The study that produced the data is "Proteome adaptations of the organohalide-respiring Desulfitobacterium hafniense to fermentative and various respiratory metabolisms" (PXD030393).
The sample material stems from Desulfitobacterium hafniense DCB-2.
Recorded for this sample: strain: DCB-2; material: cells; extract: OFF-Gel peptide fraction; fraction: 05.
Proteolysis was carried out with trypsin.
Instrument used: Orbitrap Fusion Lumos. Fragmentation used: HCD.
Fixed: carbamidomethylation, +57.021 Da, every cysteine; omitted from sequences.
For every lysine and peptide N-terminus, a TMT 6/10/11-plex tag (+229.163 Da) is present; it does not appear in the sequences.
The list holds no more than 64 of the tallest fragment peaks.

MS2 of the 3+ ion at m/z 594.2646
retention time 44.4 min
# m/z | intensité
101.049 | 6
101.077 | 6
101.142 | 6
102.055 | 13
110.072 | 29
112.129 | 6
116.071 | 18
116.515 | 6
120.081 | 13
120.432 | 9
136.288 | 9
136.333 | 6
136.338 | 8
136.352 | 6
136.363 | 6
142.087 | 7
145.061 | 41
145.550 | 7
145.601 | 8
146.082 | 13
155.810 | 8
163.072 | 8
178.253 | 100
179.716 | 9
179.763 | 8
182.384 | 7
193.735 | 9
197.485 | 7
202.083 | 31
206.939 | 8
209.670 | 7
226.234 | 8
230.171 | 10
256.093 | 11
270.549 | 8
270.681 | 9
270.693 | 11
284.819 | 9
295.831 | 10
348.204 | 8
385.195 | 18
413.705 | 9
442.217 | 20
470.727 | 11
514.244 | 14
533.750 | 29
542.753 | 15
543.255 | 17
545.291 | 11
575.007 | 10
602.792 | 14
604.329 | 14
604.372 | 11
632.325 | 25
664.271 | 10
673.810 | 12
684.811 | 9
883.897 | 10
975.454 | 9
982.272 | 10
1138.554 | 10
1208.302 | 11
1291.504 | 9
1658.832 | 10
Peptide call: GGSGGSHGGGSGFGGESGGS (0.90)
Modifications: only the fixed ones
Chemical formula: C67[13C]4H106N23[15N]O30
Precursor mass error: +6.1 ppm
Backbone bonds with an ion: 9 of 19
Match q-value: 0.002
Protein match: Keratin, type I cytoskeletal 9 (KRT9, P35527)
Protein's organism: Homo sapiens
Neutral mass: 1779.772 Da
Specificity: one end was not made by the enzyme
Order not fixed by the main ion series: G1-G5, F13-G18, G19-S20
Ions assigned:
- y_2, 163.07
- b_5, 545.29
- b_6, 632.33
- b_7^2+, 385.20
- b_8^2+, 413.71
- b_9^2+, 442.22
- b_10^2+, 470.73
- b_11^2+, 514.24
- b_12^2+, 542.75
- y_2-H2O, 145.06
- y_3-H2O, 202.08
- b_12-H2O^2+, 533.75
- a_6, 604.33
- E immonium, 102.06
- H immonium, 110.07
- F immonium, 120.08
- cleaved tag, 230.17
- b_12^2+ isotope, 543.26